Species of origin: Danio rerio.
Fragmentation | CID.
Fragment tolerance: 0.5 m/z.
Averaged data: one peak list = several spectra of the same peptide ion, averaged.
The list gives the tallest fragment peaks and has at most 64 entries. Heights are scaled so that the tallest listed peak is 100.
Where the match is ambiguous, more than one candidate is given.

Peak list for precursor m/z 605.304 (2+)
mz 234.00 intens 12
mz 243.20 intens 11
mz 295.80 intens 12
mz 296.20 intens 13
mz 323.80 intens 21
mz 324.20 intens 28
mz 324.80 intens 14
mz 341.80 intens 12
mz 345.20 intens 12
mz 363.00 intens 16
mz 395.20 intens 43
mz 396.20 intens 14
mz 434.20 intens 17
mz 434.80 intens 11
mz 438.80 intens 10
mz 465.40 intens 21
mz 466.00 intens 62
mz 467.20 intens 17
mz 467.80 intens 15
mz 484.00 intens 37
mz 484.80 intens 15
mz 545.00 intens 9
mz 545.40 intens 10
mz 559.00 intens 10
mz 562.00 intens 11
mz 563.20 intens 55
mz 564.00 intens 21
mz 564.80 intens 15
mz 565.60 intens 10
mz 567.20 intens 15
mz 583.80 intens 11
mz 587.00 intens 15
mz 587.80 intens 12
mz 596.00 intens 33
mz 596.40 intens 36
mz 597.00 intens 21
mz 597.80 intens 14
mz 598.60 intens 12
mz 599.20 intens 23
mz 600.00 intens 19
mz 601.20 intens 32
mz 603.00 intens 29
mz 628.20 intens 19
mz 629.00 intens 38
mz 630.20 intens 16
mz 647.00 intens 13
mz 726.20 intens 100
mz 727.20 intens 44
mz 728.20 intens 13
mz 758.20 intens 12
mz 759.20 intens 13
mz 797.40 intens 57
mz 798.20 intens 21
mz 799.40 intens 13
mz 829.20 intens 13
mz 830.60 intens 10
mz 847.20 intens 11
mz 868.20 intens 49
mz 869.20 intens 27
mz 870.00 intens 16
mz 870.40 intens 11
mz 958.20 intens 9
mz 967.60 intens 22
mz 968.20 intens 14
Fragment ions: 234.00 y2, 243.20 b2, 324.20 b3-H2O, 363.00 y3, 395.20 b4-H2O, 396.20 b4-H2O iso1, 434.20 y4, 434.80 y8 2+, 484.00 b5 or y9 2+, 563.20 y5, 596.40 precursor-H2O 2+, 726.20 y6, 727.20 y6 iso1, 758.20 b7-H2O, 797.40 y7, 847.20 b8, 868.20 y8, 869.20 y8 iso1
Candidate sequences: {"ELVAAYEAESK": 0.99}
Mods: none
Elemental formula: C53H84N12O20
Theoretical neutral mass: 1208.5925 Da
Backbone bonds with an ion: 8 of 10
Order not fixed by the main ion series: E1-L2, S10-K11